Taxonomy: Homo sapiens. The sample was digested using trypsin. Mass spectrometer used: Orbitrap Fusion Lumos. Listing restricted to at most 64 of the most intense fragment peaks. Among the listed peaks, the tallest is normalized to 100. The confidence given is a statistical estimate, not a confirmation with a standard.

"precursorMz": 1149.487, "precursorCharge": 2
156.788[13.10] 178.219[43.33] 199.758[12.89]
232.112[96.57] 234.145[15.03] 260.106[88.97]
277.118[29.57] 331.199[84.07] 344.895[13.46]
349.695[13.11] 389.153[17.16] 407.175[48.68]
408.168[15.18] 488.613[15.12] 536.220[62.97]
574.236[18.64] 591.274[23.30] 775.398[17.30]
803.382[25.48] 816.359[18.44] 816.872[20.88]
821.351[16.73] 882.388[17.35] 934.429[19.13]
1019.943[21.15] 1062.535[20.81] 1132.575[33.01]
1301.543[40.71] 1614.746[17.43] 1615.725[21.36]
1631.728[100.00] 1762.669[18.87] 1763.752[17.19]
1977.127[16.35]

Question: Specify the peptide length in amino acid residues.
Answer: Residue count: 19.

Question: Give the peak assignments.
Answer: 234.145 is y2, 331.199 is y3, 591.274 is y5, 821.351 is y7, 934.429 is y8, 1631.728 is y14, 816.359 is y14++, 1019.943 is y17++, 260.106 is b2, 407.175 is b3, 536.220 is b4, 232.112 is a2, 277.118 is int. FE

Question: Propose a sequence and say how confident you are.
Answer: C[Carbamidomethyl]VFEMPNENDKLN[Deamidated]DMEPSK
Probability: 90%

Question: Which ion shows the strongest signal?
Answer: Peak m/z 1631.728 -> y14: the last 14 residues (PNENDKLNDMEPSK), charge 1+.

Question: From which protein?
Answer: Vesicle-associated membrane protein-associated protein A (VAPA, Q9P0L0), residues 128 to 146.

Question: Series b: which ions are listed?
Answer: b2, b3 and b4.